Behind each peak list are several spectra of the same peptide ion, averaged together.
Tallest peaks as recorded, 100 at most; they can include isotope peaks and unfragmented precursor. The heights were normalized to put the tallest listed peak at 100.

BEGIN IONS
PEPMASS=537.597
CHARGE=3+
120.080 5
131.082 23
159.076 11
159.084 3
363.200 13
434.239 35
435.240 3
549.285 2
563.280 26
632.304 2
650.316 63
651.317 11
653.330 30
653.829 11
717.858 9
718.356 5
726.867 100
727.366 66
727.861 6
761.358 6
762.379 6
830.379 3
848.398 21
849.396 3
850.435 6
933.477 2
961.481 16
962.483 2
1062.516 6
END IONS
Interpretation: SAFSRPDSLSEATSR, 0.99
PTMs: none | Chemical formula: C66H107N21O26 | Share of listed intensity explained: 99% | Residues the ladder does not order: S4-R5, P6-D7, T13-R15
Annotation: F immonium = 120.080, a2+ = 131.082, b2+ = 159.076, y3+ = 363.200, y4+ = 434.239, y4+ isotope = 435.240, b5+ = 549.285, y5+ = 563.280, y6-H2O+ = 632.304, y6+ = 650.316, y6+ isotope = 651.317, y12++ = 653.330, y12++ isotope = 653.829, y13-H2O++ = 717.858, y13-H2O++ isotope = 718.356, y13++ = 726.867, y13++ isotope = 727.366, y13++ 2nd isotope = 727.861, b7+ = 761.358, y14++ = 762.379, b8-H2O+ = 830.379, b8+ = 848.398, b8+ isotope = 849.396, y8+ = 850.435, a9+ = 933.477, b9+ = 961.481, b9+ isotope = 962.483, y10+ = 1062.516

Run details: Sample origin: Zea mays. How were the ions fragmented? By CID.